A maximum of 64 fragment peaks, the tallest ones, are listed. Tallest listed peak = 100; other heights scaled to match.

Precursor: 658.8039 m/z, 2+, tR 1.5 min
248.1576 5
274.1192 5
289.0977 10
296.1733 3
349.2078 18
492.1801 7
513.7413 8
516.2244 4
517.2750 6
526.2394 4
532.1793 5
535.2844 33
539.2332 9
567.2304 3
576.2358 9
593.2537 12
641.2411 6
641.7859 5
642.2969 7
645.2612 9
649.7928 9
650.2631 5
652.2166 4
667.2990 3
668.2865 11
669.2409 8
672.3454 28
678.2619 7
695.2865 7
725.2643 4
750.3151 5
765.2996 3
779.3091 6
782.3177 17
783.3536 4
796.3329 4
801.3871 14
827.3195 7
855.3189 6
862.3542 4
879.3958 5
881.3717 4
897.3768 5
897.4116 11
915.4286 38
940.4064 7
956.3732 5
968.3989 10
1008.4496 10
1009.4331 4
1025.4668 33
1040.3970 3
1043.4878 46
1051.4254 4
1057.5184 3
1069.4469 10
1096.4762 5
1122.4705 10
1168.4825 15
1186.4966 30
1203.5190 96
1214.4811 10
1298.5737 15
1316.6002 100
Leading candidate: LC[Carbamidomethyl]QNEHWTTK, 0.99
Modified residues: carbamidomethylation on C2 | Formula: C56H85N17O18S | Precursor mass error: -3.5 ppm | Matched intensity: 72% | Backbone bonds with an ion: 8 of 9 | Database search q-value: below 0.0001 | Order not fixed by the main ion series: T9-K10
Identified fragments:
ion	m/z
y2	248.1576
b2	274.1192
C[Carbamidomethyl]Q internal	289.0977
y3	349.2078
y8-NH3++	513.7413
b4	516.2244
y4-H2O	517.2750
HWTT internal	526.2394
C[Carbamidomethyl]QNE internal	532.1793
y4	535.2844
NEHW internal	567.2304
y9-H2O++	593.2537
b5	645.2612
prec-H2O++	649.7928
y5	672.3454
b6-NH3	765.2996
b6	782.3177
y6	801.3871
y7-H2O	897.4116
y7	915.4286
a7	940.4064
b7	968.3989
y8-H2O	1025.4668
y8	1043.4878
b8-H2O	1051.4254
b8	1069.4469
y9-NH3	1186.4966
y9	1203.5190
prec	1316.6002

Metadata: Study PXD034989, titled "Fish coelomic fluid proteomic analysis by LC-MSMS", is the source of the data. Cleavage enzyme: trypsin. The mass spectrometer used for acquisition was timsTOF Pro.